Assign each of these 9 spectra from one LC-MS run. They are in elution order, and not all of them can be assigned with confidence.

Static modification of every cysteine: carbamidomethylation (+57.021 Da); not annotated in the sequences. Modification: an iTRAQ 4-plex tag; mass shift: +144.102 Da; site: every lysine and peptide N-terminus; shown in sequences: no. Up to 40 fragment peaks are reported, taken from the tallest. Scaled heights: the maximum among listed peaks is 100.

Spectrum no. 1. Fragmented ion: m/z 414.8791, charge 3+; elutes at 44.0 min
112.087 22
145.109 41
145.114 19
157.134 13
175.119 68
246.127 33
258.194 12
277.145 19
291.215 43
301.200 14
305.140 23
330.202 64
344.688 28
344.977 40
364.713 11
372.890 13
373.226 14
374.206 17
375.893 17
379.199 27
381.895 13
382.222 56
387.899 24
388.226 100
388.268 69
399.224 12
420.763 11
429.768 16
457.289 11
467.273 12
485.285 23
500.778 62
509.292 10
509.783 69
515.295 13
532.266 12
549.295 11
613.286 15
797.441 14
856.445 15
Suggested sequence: CLGGRS(ph)PK
Confidence: secure
Other possibilities: nothing close
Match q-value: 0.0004; Protein's organism: Mus musculus; Residues whose order the peaks leave open: L2-G4
Peak annotations: 291.215 [y1]; 388.268 [y2]; 305.140 [b1]; 532.266 [b4]; 344.688 [b5(2+)]; 457.289 [y3-H3PO4]; 420.763 [y7-H3PO4(2+)]; 379.199 [b6-H3PO4(2+)]; 277.145 [a1]; 382.222 [prec-H3PO4(3+)]; 112.087 [imm. R-NH3]; 145.109 [tag ion]

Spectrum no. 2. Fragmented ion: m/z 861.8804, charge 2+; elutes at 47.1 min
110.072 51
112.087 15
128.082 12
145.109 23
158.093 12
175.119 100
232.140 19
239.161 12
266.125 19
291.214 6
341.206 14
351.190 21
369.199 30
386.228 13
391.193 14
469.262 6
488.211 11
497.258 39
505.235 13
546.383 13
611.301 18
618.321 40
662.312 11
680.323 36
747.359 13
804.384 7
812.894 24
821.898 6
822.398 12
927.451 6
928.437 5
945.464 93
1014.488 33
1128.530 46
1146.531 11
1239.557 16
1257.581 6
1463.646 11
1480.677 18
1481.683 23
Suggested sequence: SHQNS(ph)PTELNTDR
Confidence: secure
Other possibilities: nothing close
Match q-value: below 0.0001; Protein's organism: Mus musculus; Residues whose order the peaks leave open: P6-T7, T11-D12
Peak annotations: 175.119 [y1]; 391.193 [y3]; 505.235 [y4]; 618.321 [y5]; 747.359 [y6]; 945.464 [y8]; 232.140 [b1]; 369.199 [b2]; 497.258 [b3]; 611.301 [b4]; 158.093 [y1-NH3]; 488.211 [y4-NH3]; 927.451 [y8-H2O]; 928.437 [y8-NH3]; 1014.488 [y9-H3PO4]; 1128.530 [y10-H3PO4]; 351.190 [b2-H2O]; 680.323 [b5-H3PO4]; 341.206 [a2]; 469.262 [a3]; 812.894 [prec-H3PO4(2+)]; 266.125 [int HQ]; 110.072 [imm. H]; 112.087 [imm. R-NH3]; 145.109 [tag ion]

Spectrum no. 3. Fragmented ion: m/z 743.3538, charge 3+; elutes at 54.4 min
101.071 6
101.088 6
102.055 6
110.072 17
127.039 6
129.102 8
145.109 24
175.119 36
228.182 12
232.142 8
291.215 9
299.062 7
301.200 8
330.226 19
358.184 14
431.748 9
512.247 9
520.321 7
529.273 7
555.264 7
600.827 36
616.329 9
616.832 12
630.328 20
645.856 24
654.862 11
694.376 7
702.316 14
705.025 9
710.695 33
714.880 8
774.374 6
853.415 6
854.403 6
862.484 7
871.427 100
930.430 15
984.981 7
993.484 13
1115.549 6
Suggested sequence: SGS(ph)SQELDGKPSASPQER
Confidence: favoured
Other possibilities: SGSS(ph)QELDGKPSASPQER (outside chance); S(ph)GSSQELDGKPSASPQER (outside chance)
The doubt is over which residue is modified.
Protein's organism: Mus musculus
Peak annotations (best match): 175.119 [y1]; 529.273 [y4]; 774.374 [y7]; 871.427 [y8]; 600.827 [y10(2+)]; 714.880 [y12(2+)]; 232.142 [b1]; 512.247 [y4-NH3]; 853.415 [y8-H2O]; 854.403 [y8-NH3]; 358.184 [b3-H3PO4]; 702.316 [b6-H3PO4]; 930.430 [b8-H3PO4]; 630.328 [b10-H3PO4(2+)]; 710.695 [prec-H3PO4(3+)]; 330.226 [int GK]; 101.071 [imm. Q]; 102.055 [imm. E]; 145.109 [tag ion]

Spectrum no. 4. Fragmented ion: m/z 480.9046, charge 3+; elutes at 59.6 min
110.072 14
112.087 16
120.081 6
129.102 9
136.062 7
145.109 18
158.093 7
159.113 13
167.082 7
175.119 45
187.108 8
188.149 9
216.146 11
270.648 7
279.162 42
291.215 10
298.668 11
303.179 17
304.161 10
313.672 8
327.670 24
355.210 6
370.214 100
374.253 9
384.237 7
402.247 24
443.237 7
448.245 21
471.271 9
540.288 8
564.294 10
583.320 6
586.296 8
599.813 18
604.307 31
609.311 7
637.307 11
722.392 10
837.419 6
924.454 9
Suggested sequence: ASVSDLS(ph)PRER
Confidence: secure
Other possibilities: nothing close
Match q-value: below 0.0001; Protein's organism: Mus musculus; Residues whose order the peaks leave open: S4-D5, L6-S7, P8-R9
Peak annotations: 175.119 [y1]; 304.161 [y2]; 279.162 [y4(2+)]; 216.146 [b1]; 303.179 [b2]; 402.247 [b3]; 604.307 [b5]; 158.093 [y1-NH3]; 443.237 [y3-NH3]; 540.288 [y4-NH3]; 270.648 [y4-NH3(2+)]; 313.672 [y5-H3PO4(2+)]; 370.214 [y6-H3PO4(2+)]; 564.294 [y10-H3PO4(2+)]; 384.237 [b3-H2O]; 471.271 [b4-H2O]; 586.296 [b5-H2O]; 188.149 [a1]; 374.253 [a3]; 448.245 [prec-H3PO4(3+)]; 159.113 [int SV-CO]; 187.108 [int SV]; 112.087 [imm. R-NH3]; 145.109 [tag ion]

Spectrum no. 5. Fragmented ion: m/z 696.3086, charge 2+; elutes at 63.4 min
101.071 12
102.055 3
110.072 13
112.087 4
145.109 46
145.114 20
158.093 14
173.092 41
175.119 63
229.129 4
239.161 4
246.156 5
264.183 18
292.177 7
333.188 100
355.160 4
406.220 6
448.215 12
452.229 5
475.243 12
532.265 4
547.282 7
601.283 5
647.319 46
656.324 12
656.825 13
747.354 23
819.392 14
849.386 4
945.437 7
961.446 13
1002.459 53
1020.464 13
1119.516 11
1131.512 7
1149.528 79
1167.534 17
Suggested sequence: FGGS(ph)GSQVDSAR
Confidence: secure
Other possibilities: nothing close
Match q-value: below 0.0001; Protein's organism: Mus musculus; Residues whose order the peaks leave open: G5-Q7
Peak annotations: 175.119 [y1]; 246.156 [y2]; 333.188 [y3]; 448.215 [y4]; 547.282 [y5]; 819.392 [y8]; 292.177 [b1]; 406.220 [b3]; 158.093 [y1-NH3]; 229.129 [y2-NH3]; 945.437 [y10-H3PO4]; 1002.459 [y11-H3PO4]; 475.243 [b4-H3PO4]; 532.265 [b5-H3PO4]; 747.354 [b7-H3PO4]; 961.446 [b9-H3PO4]; 1119.516 [b11-H3PO4]; 264.183 [a1]; 647.319 [prec-H3PO4(2+)]; 101.071 [imm. Q]; 112.087 [imm. R-NH3]; 145.109 [tag ion]

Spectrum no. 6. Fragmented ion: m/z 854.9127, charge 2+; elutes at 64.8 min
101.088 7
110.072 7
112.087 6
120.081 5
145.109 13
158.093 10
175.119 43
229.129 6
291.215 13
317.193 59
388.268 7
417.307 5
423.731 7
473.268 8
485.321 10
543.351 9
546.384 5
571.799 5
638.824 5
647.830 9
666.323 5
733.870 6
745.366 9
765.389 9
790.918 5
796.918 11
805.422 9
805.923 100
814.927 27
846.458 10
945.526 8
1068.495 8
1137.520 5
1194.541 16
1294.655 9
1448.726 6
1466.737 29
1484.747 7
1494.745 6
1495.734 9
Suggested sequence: KGS(ph)SSEVFSDAAR
Confidence: probable
Other possibilities: nothing close
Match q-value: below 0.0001; Protein's organism: Mus musculus; Residues whose order the peaks leave open: G2-S3, S4-E6, F8-D10
Peak annotations: 175.119 [y1]; 317.193 [y3]; 666.323 [y6]; 765.389 [y7]; 1068.495 [y10]; 417.307 [b1]; 158.093 [y1-NH3]; 229.129 [y2-NH3]; 1137.520 [y11-H3PO4]; 1194.541 [y12-H3PO4]; 543.351 [b3-H3PO4]; 846.458 [b6-H3PO4]; 423.731 [b6-H3PO4(2+)]; 945.526 [b7-H3PO4]; 473.268 [b7-H3PO4(2+)]; 1294.655 [b10-H3PO4]; 647.830 [b10-H3PO4(2+)]; 805.923 [prec-H3PO4(2+)]; 112.087 [imm. R-NH3]; 120.081 [imm. F]; 145.109 [tag ion]

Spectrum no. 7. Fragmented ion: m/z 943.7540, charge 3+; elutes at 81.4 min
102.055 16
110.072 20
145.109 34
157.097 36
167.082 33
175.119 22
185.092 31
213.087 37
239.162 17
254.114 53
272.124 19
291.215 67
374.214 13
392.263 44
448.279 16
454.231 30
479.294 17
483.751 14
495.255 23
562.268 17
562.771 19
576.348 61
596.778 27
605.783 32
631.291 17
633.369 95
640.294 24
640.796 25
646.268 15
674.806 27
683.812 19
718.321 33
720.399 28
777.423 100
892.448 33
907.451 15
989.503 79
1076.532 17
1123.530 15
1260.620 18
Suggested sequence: FRFNS(ph)ESESSSSPSSPDGSGPSTK
Confidence: probable
Other possibilities: nothing close
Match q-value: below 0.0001; Protein's organism: Mus musculus; Residues whose order the peaks leave open: F1-R2, F3-S12, P13-S14
Peak annotations: 291.215 [y1]; 392.263 [y2]; 479.294 [y3]; 576.348 [y4]; 633.369 [y5]; 720.399 [y6]; 777.423 [y7]; 892.448 [y8]; 989.503 [y9]; 495.255 [y9(2+)]; 1076.532 [y10]; 1260.620 [y12]; 448.279 [b2]; 907.451 [b6-H3PO4]; 454.231 [b6-H3PO4(2+)]; 1123.530 [b8-H3PO4]; 562.268 [b8-H3PO4(2+)]; 605.783 [b9-H3PO4(2+)]; 157.097 [int SP-CO]; 167.082 [int SP-H2O]; 185.092 [int SP]; 213.087 [int PD]; 254.114 [int SSP-H2O]; 272.124 [int SSP]; 102.055 [imm. E]; 145.109 [tag ion]; 562.771 [b8-H3PO4(2+) iso1]

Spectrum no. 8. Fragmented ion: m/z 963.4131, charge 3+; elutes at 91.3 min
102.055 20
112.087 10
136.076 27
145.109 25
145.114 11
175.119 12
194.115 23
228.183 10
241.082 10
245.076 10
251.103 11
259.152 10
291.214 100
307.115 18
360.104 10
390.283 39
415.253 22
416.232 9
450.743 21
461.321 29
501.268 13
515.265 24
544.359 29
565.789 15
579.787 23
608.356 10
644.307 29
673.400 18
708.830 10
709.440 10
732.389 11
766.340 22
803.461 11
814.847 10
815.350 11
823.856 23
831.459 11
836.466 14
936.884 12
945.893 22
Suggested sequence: NRPGYVS(ph)EEEEDDEDYEM(ox)AVK
Confidence: secure
Other possibilities: nothing close
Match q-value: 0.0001; Protein's organism: Mus musculus; Residues whose order the peaks leave open: P3-Y5, S7-E17
Peak annotations: 291.214 [y1]; 390.283 [y2]; 461.321 [y3]; 608.356 [y4]; 259.152 [b1]; 415.253 [b2]; 732.389 [b5]; 831.459 [b6]; 416.232 [b6(2+)]; 544.359 [y4-CH4SO]; 673.400 [y5-CH4SO]; 836.466 [y6-CH4SO]; 936.884 [y14-H2O(2+)]; 515.265 [b8-H3PO4(2+)]; 579.787 [b9-H3PO4(2+)]; 644.307 [b10-H3PO4(2+)]; 708.830 [b11-H3PO4(2+)]; 766.340 [b12-H3PO4(2+)]; 823.856 [b13-H3PO4(2+)]; 803.461 [a6]; 245.076 [int ED]; 360.104 [int EDD]; 102.055 [imm. E]; 112.087 [imm. R-NH3]; 136.076 [imm. Y]; 145.109 [tag ion]

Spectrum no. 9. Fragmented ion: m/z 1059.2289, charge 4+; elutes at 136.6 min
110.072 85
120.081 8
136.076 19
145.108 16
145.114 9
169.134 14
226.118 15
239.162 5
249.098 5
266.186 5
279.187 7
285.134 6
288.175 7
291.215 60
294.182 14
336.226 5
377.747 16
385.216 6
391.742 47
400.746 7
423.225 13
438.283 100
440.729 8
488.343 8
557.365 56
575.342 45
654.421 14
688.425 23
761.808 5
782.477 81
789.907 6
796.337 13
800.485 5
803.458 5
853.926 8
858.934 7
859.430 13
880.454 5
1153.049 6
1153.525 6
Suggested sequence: RGRS(ph)PQPPAEEDEDDFDDTLVAIDTYNCDLHFK
Confidence: outside chance
Other possibilities: RGRSPQPPAEEDEDDFDDT(ph)LVAIDTYNCDLHFK (outside chance); RGRSPQPPAEEDEDDFDDTLVAIDT(ph)YNCDLHFK (outside chance)
The doubt is over which residue is modified.
Peak annotations (best match): 291.215 [y1]; 438.283 [y2]; 575.342 [y3]; 288.175 [y3(2+)]; 688.425 [y4]; 803.458 [y5]; 226.118 [int PQ]; 285.134 [int HF]; 110.072 [imm. H]; 120.081 [imm. F]; 136.076 [imm. Y]; 145.108 [tag ion]

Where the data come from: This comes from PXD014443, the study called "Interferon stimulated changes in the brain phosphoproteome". The sample was prepared from Mus musculus. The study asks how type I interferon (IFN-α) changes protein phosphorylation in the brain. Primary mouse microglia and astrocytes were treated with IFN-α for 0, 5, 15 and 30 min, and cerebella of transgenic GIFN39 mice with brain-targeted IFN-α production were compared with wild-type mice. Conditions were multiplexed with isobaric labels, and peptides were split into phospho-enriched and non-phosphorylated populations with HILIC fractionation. Conditions of this sample: material: primary astrocytes; extract: singly phosphorylated peptides; fraction: 2. Proteins were proteolysed with trypsin. Acquisition was done on Q Exactive.